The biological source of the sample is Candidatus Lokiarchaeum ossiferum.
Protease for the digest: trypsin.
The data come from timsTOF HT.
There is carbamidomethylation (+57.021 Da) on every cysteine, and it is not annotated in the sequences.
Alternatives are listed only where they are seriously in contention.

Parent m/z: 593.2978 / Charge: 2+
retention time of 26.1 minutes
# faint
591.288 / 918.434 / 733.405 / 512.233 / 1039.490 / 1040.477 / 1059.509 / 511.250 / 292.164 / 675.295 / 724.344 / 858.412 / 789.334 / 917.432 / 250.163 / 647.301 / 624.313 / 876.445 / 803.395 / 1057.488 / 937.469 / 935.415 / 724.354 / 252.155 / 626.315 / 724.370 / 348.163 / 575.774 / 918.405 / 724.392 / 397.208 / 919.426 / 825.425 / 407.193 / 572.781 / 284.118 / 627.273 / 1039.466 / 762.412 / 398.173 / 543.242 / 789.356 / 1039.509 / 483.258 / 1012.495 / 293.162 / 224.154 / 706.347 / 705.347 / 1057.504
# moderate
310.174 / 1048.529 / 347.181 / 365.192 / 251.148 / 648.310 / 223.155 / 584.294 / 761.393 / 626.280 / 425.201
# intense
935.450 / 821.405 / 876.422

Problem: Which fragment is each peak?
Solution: 310.174 [y2+ +YK] | 425.201 [y3+ +D] | 724.354 [y6+ +EGI] | 821.405 [y7+ +P] | 935.450 [y8+ +N] | 1048.529 [y9+ +L] | 251.148 [b2+ +HL] | 365.192 [b3+ +N] | 591.288 [b5+ +PE] | 648.310 [b6+ +G] | 761.393 [b7+ +I] | 876.422 [b8+ +D] | 1039.490 [b9+ +Y] | 292.164 [y2-H2O+] | 407.193 [y3-H2O+] | 706.347 [y6-H2O+] | 803.395 [y7-H2O+] | 917.432 [y8-H2O+] | 918.434 [y8-NH3+] | 347.181 [b3-H2O+] | 348.163 [b3-NH3+] | 858.412 [b8-H2O+] | 223.155 [a2+] | 584.294 [p-H2O++] | 397.208 [PEGI internal] | 512.233 [PEGID internal] | 675.295 [PEGIDY internal]

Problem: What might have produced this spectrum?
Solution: HLNPEGIDYK
Assignment confidence: 0.99